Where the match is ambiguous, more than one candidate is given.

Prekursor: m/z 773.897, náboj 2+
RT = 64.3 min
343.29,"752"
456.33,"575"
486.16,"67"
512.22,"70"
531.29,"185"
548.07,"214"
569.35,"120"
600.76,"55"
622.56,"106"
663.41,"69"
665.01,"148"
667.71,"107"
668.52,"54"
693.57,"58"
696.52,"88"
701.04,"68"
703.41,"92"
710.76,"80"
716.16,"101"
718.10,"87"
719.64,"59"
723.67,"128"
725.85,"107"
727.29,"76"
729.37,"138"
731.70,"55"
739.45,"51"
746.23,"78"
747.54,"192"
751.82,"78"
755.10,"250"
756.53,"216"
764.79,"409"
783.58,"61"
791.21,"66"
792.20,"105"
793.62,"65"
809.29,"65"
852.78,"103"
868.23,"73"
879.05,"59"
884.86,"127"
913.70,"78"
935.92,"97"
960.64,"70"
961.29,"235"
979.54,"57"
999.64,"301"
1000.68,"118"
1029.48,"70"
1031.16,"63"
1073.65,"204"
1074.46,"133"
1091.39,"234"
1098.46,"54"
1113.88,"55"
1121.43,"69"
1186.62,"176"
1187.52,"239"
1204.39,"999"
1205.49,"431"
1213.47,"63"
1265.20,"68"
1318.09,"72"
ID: YGNNVDTDVIIPAR
Confidence in the match: 99%
Mods: none; Chemical formula: C67H107N19O23; Calculated monoisotopic mass: 1545.7787 Da; Bonds covered: 6 of 13; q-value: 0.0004; From protein: 3-isopropylmalate dehydratase small subunit (leuD, A0A4P9C6G9); Protein positions: 10-23; Taxon: Eubacterium maltosivorans; Residues the ladder does not order: Y1-V5, D8-V9, P12-R14
Fragment assignments:
y3	343.29
y4	456.33
y5	569.35
y7	783.58
y9	999.64
b5	548.07
b6	663.41
b10	1091.39
b11	1204.39
b5-NH3	531.29
b7-H2O	746.23
b9-NH3	961.29
b10-H2O	1073.65
b11-H2O	1186.62
b11-NH3	1187.52
precursor-H2O^2+	764.79
y9 M+1	1000.68
b11 M+1	1205.49

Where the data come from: Sample source (organism): Eubacterium maltosivorans. Eubacterium maltosivorans, a human intestinal acetogen, was grown on lactate plus acetate, on H2/CO2, or on glucose to find proteins involved in lactate use and in the Wood-Ljungdahl pathway. Cell proteomes from each growth condition (three biological replicates each) were compared. Recorded for this sample: material: cells; time: late exponential phase. The digest was prepared with trypsin. MS/MS on LTQ Orbitrap, fragmentation by CID. Fragments were measured at unit resolution, so match them within 0.5 m/z.